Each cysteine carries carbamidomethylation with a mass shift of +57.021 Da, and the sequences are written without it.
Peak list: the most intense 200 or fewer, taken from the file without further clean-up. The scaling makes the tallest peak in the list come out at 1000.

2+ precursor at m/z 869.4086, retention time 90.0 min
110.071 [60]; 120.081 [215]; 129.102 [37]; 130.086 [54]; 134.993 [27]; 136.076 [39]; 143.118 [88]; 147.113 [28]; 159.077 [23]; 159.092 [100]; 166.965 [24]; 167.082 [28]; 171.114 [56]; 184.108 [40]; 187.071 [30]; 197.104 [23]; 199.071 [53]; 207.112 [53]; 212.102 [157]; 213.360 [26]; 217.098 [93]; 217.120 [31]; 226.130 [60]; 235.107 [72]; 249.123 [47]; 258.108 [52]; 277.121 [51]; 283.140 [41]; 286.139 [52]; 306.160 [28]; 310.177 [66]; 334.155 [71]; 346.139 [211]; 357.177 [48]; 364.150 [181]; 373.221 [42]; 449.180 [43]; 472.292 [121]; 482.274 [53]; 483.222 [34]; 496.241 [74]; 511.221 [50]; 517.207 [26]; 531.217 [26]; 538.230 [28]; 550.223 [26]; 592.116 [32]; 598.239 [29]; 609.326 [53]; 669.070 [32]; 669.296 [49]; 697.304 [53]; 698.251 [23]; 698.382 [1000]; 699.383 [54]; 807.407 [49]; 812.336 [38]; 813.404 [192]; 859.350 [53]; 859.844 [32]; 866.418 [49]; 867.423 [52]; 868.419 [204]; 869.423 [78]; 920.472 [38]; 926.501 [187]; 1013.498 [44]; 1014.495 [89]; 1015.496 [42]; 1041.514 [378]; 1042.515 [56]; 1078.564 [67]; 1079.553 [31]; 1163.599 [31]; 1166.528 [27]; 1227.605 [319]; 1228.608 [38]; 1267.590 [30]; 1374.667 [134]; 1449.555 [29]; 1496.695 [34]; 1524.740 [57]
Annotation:
- imm F, 120.081
- imm W, 159.092
- a2, 207.112
- b2-H2O, 217.098
- y2, 217.120
- b2, 235.107
- internal-EF-CO, 249.123
- internal-EF, 277.121
- internal-FW-CO, 306.160
- internal-FW, 334.155
- b3-H2O, 346.139
- b3, 364.150
- y3, 373.221
- y4, 472.292
- internal-PEVR, 482.274
- b4, 511.221
- b5, 697.304
- y6, 698.382
- y6 isotope, 699.383
- b6, 812.336
- y7, 813.404
- y8, 926.501
- y9, 1041.514
- y9 isotope, 1042.515
- y10, 1227.605
- y10 isotope, 1228.608
- y11, 1374.667
Suggested sequence: FSEFWDLDPEVRPT
Assignment confidence: near certain, 99%
Formula: C81H112N18O25 | Theoretical neutral mass: 1736.8046 Da | Precursor error: -1.1 ppm | Bonds covered: 10 of 13 | Species: Homo sapiens | Measured neutral mass: 1736.803 Da | Order taken from the database: F1-S2, P9-E10, P13-T14

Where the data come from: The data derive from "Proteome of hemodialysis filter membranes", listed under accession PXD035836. Taxonomy: Homo sapiens. Conditions of this sample: material: hemodialysis membrane eluate; clinical group: end stage renal disease; treatment: hemodialysis; extract: chaotropic buffer elution; time: day 9; method: Orbitrap Exploris 480 with FAIMS. Proteolysis: trypsin. Precursor fragmentation: HCD.